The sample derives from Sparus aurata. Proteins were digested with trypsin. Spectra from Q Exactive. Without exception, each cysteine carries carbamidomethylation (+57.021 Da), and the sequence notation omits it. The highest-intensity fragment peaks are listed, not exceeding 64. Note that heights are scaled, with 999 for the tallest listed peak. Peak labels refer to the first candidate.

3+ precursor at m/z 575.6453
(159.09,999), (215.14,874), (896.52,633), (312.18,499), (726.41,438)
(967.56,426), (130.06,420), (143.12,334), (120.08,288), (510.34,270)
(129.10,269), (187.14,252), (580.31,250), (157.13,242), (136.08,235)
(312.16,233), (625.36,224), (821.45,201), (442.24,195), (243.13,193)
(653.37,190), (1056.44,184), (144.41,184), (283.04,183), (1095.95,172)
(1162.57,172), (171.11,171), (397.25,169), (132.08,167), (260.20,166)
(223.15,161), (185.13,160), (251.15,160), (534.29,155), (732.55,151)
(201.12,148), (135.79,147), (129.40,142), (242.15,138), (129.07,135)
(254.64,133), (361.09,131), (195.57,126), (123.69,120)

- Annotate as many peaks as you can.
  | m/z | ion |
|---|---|
| 260.20 | y2 +IK |
| 397.25 | y3 +H |
| 510.34 | y4 +L |
| 625.36 | y5 +D |
| 726.41 | y6 +T |
| 896.52 | y8 +GL |
| 967.56 | y9 +A |
| 243.13 | b2 +LE |
| 129.10 | y1-18 |
| 215.14 | a2 |
| 242.15 | int. AGL |
| 159.09 | imm. W |

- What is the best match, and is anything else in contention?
  LEDTLWAGLTDLHIK
Match confidence: 99%